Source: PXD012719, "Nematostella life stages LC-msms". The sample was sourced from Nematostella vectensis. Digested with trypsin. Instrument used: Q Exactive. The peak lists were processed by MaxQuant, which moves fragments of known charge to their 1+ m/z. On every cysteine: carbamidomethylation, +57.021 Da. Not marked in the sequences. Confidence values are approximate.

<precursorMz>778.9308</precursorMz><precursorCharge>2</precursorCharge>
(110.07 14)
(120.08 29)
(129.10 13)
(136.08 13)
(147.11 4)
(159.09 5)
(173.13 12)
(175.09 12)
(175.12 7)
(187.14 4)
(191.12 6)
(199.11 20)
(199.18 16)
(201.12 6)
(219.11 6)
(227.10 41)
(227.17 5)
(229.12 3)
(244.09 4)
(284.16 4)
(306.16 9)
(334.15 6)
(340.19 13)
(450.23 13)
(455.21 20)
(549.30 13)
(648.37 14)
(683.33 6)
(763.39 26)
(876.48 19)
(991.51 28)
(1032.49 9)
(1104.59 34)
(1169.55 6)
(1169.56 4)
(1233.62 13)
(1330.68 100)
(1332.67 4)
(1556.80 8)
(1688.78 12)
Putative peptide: LLPELDLDVVSSTR, high
Mods: none; Chemical formula: C68H117N17O24; Error: +0.8 ppm; Share of listed intensity explained: 68%; Bond coverage: 10 of 13; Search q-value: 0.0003; From protein: Ubiquitin-like modifier-activating enzyme ATG7 (NEMVEDRAFT_v1g30771, A7RFZ1); Precursor neutral mass: 1555.847 Da
Fragment ions:
(110.07 14) ?
(120.08 29) ?
(129.10 13) ?
(136.08 13) ?
(147.11 4) ?
(159.09 5) ?
(173.13 12) ?
(175.09 12) ?
(175.12 7) y1
(187.14 4) ?
(191.12 6) ?
(199.11 20) PE-28 internal
(199.18 16) a2
(201.12 6) LD-28 internal
(219.11 6) ?
(227.10 41) PE internal
(227.17 5) b2
(229.12 3) LD internal
(244.09 4) ?
(284.16 4) ?
(306.16 9) ?
(334.15 6) ?
(340.19 13) LPE internal
(450.23 13) y4
(455.21 20) PELD internal
(549.30 13) y5
(648.37 14) y6
(683.33 6) PELDLD internal
(763.39 26) y7
(876.48 19) y8
(991.51 28) y9
(1032.49 9) ?
(1104.59 34) y10
(1169.55 6) ?
(1169.56 4) ?
(1233.62 13) y11
(1330.68 100) y12
(1332.67 4) ?
(1556.80 8) ?
(1688.78 12) ?